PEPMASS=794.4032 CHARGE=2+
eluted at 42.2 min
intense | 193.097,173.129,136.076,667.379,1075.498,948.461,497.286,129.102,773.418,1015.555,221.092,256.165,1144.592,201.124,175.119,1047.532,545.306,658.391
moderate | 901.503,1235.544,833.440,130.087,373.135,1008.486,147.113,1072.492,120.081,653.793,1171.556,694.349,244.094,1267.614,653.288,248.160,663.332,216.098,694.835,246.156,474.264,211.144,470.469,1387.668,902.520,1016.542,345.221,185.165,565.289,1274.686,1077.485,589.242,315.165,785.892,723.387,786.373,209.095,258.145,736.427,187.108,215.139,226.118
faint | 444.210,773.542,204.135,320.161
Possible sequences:
1) SLNEENKDLAEVAR [near certain, 99%]
Modifications: none
Calculated mass: 1586.7900 Da
Mass error: +1.2 ppm
Backbone bonds with an ion: 12 of 13
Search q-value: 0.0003
Observed mass: 1586.792 Da
Residues the ladder does not order: S1-L2
Fragment assignments: y1 +R (175.119), y2 +A (246.156), y3 +V (345.221), y4 +E (474.264), y5 +A (545.306), y6 +L (658.391), y7 +D (773.418), y8 +K (901.503), y9 +N (1015.555), y10 +E (1144.592), y12 +NE (1387.668), y12^2+ (694.349), b2 +SL (201.124), b3 +N (315.165), b4 +E (444.210), a2 (173.129), prec-17^2+ (785.892), internal NEE (373.135)

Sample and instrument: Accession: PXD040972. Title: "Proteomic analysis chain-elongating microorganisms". The peptides result from digestion with trypsin. The fragmentation method was HCD, and the measurements were made on Q Exactive.